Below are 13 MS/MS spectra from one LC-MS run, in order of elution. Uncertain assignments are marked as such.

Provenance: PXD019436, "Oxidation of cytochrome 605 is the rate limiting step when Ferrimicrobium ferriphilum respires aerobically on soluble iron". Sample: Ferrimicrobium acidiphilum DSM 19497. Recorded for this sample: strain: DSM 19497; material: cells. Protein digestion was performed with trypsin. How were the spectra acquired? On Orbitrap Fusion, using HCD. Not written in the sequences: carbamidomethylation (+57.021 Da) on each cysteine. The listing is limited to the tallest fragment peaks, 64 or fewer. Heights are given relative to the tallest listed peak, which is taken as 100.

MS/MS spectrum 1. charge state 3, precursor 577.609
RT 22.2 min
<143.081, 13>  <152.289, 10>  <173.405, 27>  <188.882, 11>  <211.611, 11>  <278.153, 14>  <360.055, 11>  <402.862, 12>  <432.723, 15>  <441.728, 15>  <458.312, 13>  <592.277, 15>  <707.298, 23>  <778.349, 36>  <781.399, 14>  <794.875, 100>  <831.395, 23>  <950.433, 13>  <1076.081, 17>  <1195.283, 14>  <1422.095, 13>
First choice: AAGGRPGVDTAADEGQMK [fairly confident]
Species: Ferrimicrobium acidiphilum
Measured neutral mass: 1729.805 Da
Termini: one end was not made by the enzyme
Fragment ions: y2 at 278.15 | y5 at 592.28 | y6 at 707.30 | y7 at 778.35 | y9 at 950.43 | y16++ at 794.88 | b2 at 143.08 | b9 at 781.40 | b10++ at 441.73 | b10-H2O++ at 432.72

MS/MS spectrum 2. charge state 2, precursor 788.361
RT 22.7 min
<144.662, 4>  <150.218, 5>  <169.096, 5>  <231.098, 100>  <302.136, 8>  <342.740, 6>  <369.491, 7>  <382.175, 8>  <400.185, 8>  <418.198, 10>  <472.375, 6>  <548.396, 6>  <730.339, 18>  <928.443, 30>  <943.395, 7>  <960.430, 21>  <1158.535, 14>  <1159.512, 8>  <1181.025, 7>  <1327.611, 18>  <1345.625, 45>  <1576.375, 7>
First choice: TSASAPTPSATSTNAPD [fairly confident]
Species: Ferrimicrobium acidiphilum
Measured neutral mass: 1574.707 Da
Termini: one end was not made by the enzyme
Fragment ions: y2 at 231.10 | y3 at 302.14 | y10 at 960.43 | y12 at 1158.54 | b5 at 418.20 | b15 at 1345.63 | y10-NH3 at 943.40 | b5-H2O at 400.19 | b15-H2O at 1327.61 | int AP at 169.10

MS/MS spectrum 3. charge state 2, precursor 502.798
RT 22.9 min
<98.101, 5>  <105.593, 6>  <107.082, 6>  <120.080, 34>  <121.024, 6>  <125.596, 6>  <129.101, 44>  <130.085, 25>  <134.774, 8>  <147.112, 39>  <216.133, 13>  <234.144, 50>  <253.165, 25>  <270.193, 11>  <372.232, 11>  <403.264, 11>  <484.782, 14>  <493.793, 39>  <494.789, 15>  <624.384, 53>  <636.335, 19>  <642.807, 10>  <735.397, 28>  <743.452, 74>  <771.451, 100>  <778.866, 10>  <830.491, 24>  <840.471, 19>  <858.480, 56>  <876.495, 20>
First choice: IRVPTGFSK [confident]
Species: Ferrimicrobium acidiphilum
Measured neutral mass: 1003.581 Da
Termini: one end was not made by the enzyme
Fragment ions: y1 at 147.11 | y2 at 234.14 | y6 at 636.34 | y7 at 735.40 | b2 at 270.19 | b6 at 624.38 | b7 at 771.45 | b8 at 858.48 | y1-H2O at 129.10 | y1-NH3 at 130.09 | y2-H2O at 216.13 | b2-NH3 at 253.17 | b8-H2O at 840.47 | a7 at 743.45 | a8 at 830.49 | precursor-H2O++ at 493.79 | imm(F) at 120.08

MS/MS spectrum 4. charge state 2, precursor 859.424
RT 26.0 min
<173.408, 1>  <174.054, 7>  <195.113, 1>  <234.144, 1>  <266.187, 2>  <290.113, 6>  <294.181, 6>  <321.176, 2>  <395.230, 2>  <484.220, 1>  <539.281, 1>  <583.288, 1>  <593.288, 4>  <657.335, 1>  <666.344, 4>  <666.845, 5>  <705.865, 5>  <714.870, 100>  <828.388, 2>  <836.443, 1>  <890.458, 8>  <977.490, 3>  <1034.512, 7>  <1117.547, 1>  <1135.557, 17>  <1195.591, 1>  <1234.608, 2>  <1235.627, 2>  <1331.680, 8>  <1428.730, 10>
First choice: AW[+31.9898]PPVTGSPTVSGGASSK [fairly confident]
Species: Ferrimicrobium acidiphilum
Measured neutral mass: 1716.833 Da
Fragment ions: y2 at 234.14 | y3 at 321.18 | y7 at 593.29 | y10 at 890.46 | y11 at 977.49 | y12 at 1034.51 | y13 at 1135.56 | y15 at 1331.68 | y15++ at 666.34 | y16 at 1428.73 | y16++ at 714.87 | b2 at 290.11 | b4 at 484.22 | b5 at 583.29 | b8 at 828.39 | y13-H2O at 1117.55 | y15-H2O++ at 657.34 | y16-H2O++ at 705.87 | int PP at 195.11 | int PPV at 294.18 | int PPVT at 395.23 | int PPVTGS at 539.28 | y15++ iso1 at 666.85

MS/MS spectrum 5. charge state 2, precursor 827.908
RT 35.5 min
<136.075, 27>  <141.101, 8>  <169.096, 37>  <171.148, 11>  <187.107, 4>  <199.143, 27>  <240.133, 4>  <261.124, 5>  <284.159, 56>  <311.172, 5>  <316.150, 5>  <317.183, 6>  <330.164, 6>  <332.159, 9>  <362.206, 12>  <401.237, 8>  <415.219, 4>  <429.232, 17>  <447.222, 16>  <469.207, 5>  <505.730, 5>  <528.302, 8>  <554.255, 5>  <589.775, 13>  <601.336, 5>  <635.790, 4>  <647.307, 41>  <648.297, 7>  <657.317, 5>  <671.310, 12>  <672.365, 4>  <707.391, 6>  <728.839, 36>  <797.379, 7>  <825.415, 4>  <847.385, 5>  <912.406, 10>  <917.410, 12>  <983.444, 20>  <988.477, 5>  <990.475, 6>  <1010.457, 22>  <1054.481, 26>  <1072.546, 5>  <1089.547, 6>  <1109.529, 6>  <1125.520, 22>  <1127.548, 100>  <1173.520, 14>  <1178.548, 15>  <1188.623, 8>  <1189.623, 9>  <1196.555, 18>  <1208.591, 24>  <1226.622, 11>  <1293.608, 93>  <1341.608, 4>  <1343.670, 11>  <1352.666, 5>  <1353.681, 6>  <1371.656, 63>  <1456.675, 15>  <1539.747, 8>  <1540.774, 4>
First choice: VVYPAAAADASAVYPAP + a sodium ion in place of a proton (+21.982 Da) (site open) [fairly confident]
Species: Ferrimicrobium acidiphilum
Measured neutral mass: 1653.801 Da
Fragment ions: y2 at 187.11 | y3 at 284.16 | y4 at 447.22 | y9 at 912.41 | y10 at 983.44 | y11 at 1054.48 | y12 at 1125.52 | y13 at 1196.56 | y14 at 1293.61 | y15 at 1456.68 | b2 at 199.14 | b3 at 362.21 | b6 at 601.34 | b7 at 672.37 | b12 at 1109.53 | b13 at 1208.59 | b14 at 1371.66 | b16 at 1539.75 | y2-H2O at 169.10 | y13-H2O at 1178.55 | a2 at 171.15 | int PAA at 240.13 | int YP at 261.12 | int PAAA at 311.17 | int YPA at 332.16 | imm(Y) at 136.08

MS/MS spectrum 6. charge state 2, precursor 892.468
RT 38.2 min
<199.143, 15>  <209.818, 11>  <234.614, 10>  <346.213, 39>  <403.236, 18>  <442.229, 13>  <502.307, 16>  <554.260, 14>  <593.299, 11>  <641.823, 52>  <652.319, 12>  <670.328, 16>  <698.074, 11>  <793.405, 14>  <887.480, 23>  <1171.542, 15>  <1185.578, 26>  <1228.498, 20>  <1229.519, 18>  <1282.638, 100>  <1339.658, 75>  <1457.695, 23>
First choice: VVFVGPPPEAIEVMGDK [fairly confident]
Species: Ferrimicrobium acidiphilum
Measured neutral mass: 1782.921 Da
Termini: one end was not made by the enzyme
Fragment ions: y11 at 1185.58 | y11++ at 593.30 | y12 at 1282.64 | y12++ at 641.82 | y13 at 1339.66 | y13++ at 670.33 | y15++ at 793.41 | b2 at 199.14 | b3 at 346.21 | b5 at 502.31 | int VFVG at 403.24

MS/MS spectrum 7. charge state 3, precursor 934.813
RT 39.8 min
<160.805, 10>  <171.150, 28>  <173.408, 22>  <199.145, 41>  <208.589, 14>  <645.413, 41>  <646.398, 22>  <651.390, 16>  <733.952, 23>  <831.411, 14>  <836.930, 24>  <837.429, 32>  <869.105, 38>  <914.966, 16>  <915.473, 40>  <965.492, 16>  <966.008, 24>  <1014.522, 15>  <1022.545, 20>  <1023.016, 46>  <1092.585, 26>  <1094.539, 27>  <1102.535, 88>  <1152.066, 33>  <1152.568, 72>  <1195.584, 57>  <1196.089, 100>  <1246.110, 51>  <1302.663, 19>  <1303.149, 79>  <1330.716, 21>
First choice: VVLTSVCNTGVGADVTHAGTW[+31.9898]PIFLR [doubtful]
Measured neutral mass: 2801.417 Da
Fragment ions: y5 at 645.41 | y9 at 1092.59 | y15++ at 836.93 | y17++ at 914.97 | y18++ at 965.49 | y20++ at 1102.54 | y21++ at 1152.07 | y22++ at 1195.58 | y23++ at 1246.11 | y24++ at 1302.66 | b2 at 199.15 | a2 at 171.15 | y15++ iso1 at 837.43 | y21++ iso1 at 1152.57 | y22++ iso1 at 1196.09

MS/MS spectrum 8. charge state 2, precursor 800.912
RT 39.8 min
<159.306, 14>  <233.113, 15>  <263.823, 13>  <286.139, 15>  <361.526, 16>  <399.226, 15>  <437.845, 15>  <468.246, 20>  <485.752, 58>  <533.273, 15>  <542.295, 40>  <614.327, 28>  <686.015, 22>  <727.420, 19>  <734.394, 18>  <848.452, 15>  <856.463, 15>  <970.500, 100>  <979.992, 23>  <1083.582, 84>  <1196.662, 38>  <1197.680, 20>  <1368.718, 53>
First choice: RIAGSELQ[+0.9840]NLLGDVD [fairly confident]; alternatively RIAGSELQN[+0.9840]LLGDVD [doubtful]
Localization is not certain.
Species: Ferrimicrobium acidiphilum
Measured neutral mass: 1599.809 Da
Fragment ions for the leading candidate: y2 at 233.11 | b6 at 614.33 | b7 at 727.42 | b8 at 856.46 | b9 at 970.50 | b9++ at 485.75 | b10 at 1083.58 | b10++ at 542.30 | b11 at 1196.66 | b13 at 1368.72 | b14++ at 734.39 | int LGD at 286.14 | int LLGD at 399.23

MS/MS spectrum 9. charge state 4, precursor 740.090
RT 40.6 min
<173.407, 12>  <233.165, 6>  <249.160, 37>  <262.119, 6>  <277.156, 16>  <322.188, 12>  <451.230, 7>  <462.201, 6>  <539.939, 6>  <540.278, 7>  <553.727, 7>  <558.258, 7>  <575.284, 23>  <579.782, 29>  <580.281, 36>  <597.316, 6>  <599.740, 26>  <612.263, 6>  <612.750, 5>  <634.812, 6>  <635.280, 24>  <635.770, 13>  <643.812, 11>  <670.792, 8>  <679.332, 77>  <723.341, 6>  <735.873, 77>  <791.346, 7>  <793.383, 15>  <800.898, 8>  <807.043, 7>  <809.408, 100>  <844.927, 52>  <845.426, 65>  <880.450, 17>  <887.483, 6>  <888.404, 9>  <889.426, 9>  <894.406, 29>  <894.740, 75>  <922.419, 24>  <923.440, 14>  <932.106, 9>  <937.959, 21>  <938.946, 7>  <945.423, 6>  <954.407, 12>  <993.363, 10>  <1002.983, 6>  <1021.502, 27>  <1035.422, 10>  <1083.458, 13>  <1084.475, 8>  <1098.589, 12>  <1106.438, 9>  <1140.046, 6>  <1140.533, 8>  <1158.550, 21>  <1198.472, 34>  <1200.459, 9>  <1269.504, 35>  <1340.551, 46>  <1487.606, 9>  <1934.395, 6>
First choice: YLFDHDYQ[+0.9840]DAAFLAQHVENVEEFR [confident]
Species: Ferrimicrobium acidiphilum
Measured neutral mass: 2956.331 Da
Fragment ions: y2 at 322.19 | y3 at 451.23 | y4 at 580.28 | y5 at 679.33 | y6 at 793.38 | y7 at 922.42 | y8 at 1021.50 | y9 at 1158.55 | y9++ at 579.78 | y10++ at 643.81 | y12++ at 735.87 | y13++ at 809.41 | y13+++ at 539.94 | y14++ at 844.93 | y15++ at 880.45 | y16++ at 937.96 | y20+++ at 807.04 | y22+++ at 894.41 | y23+++ at 932.11 | b2 at 277.16 | b6 at 791.35 | b7 at 954.41 | b8 at 1083.46 | b9 at 1198.47 | b9++ at 599.74 | b10 at 1269.50 | b11 at 1340.55 | b12 at 1487.61 | y9-H2O at 1140.53 | y10-H2O++ at 634.81 | y13-NH3++ at 800.90 | a2 at 249.16 | y13+++ iso1 at 540.28 | y14++ iso1 at 845.43 | y22+++ iso1 at 894.74

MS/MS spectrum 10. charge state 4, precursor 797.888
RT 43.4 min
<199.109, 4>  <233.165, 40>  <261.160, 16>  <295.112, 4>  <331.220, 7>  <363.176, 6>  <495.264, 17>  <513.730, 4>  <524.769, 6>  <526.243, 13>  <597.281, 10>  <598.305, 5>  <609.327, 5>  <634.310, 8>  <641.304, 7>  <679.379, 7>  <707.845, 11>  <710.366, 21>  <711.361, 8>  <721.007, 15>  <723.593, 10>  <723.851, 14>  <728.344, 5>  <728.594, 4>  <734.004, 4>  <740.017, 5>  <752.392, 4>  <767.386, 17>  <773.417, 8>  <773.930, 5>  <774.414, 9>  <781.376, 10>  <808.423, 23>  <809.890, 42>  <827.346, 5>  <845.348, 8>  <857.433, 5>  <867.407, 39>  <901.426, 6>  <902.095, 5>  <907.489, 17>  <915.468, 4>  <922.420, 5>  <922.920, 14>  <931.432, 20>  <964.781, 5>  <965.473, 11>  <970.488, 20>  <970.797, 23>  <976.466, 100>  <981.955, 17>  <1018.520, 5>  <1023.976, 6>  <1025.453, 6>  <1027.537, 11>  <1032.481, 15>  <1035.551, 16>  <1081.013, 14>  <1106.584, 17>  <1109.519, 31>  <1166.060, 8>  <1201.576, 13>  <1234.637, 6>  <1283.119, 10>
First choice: LFPGAHYAIGPTTQDGFFYDFALPDDRR isolated at M+1 [confident]
Species: Ferrimicrobium acidiphilum
Measured neutral mass: 3187.523 Da (M+1 peak)
Fragment ions: y2 at 331.22 | y8++ at 495.26 | y10++ at 634.31 | y11++ at 707.85 | y12++ at 781.38 | y13++ at 809.89 | y14++ at 867.41 | y15++ at 931.43 | y16++ at 981.96 | y17++ at 1032.48 | y18++ at 1081.01 | y18+++ at 721.01 | y19++ at 1109.52 | y19+++ at 740.02 | y20++ at 1166.06 | y21++ at 1201.58 | y22++ at 1283.12 | y23+++ at 901.43 | y26+++ at 976.47 | b2 at 261.16 | b8 at 857.43 | b10 at 1027.54 | y5-NH3 at 641.30 | y15-H2O++ at 922.42 | y15-NH3++ at 922.92 | y17-NH3++ at 1023.98 | b11-H2O at 1106.58 | a2 at 233.17 | int PT at 199.11 | int PGAHY at 526.24 | int PGAHYA at 597.28

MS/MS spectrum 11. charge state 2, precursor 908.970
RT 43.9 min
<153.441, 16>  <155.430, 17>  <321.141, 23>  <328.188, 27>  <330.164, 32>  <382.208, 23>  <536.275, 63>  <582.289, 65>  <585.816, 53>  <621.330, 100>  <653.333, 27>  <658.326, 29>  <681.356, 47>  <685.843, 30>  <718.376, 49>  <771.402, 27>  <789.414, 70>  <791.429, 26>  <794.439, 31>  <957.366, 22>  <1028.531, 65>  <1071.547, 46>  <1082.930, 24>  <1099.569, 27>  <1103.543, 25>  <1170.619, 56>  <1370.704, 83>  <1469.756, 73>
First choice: LSGPYSLAPNAVAEVIDT [fairly confident]
Species: Ferrimicrobium acidiphilum
Measured neutral mass: 1815.925 Da
Termini: one end was not made by the enzyme
Fragment ions: y10 at 1028.53 | y11 at 1099.57 | b7 at 718.38 | b8 at 789.41 | b11 at 1071.55 | b12 at 1170.62 | b14 at 1370.70 | b15 at 1469.76 | y3-H2O at 330.16 | b8-H2O at 771.40 | int VID at 328.19 | int PNAV at 382.21 | int PNAVAE at 582.29

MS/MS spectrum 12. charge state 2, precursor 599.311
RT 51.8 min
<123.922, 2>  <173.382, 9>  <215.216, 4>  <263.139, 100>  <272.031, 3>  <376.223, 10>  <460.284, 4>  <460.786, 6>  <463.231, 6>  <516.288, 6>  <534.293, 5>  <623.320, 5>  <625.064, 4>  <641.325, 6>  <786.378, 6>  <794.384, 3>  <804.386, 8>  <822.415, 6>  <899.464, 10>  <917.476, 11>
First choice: GGTSVGTVYLPF [tentative]
Measured neutral mass: 1196.607 Da
Fragment ions: y2 at 263.14 | y3 at 376.22 | b9 at 822.42 | b8-H2O at 641.33 | b9-H2O at 804.39 | b10-H2O at 917.48

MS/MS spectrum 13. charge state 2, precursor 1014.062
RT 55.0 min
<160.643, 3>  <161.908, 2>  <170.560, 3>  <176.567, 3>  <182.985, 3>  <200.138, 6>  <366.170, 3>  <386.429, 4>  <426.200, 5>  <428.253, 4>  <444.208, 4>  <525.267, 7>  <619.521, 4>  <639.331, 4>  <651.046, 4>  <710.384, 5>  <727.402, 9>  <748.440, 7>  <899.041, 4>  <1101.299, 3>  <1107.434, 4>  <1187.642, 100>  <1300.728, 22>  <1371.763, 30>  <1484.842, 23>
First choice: NIDTVLALPINDFLELAR [fairly confident]
Species: Ferrimicrobium acidiphilum
Measured neutral mass: 2026.109 Da
Termini: one end was not made by the enzyme
Fragment ions: y6 at 748.44 | y10 at 1187.64 | y11 at 1300.73 | y12 at 1371.76 | y13 at 1484.84 | b4 at 444.21 | b7 at 727.40 | b4-H2O at 426.20 | b5-H2O at 525.27 | b6-NH3 at 639.33 | a2 at 200.14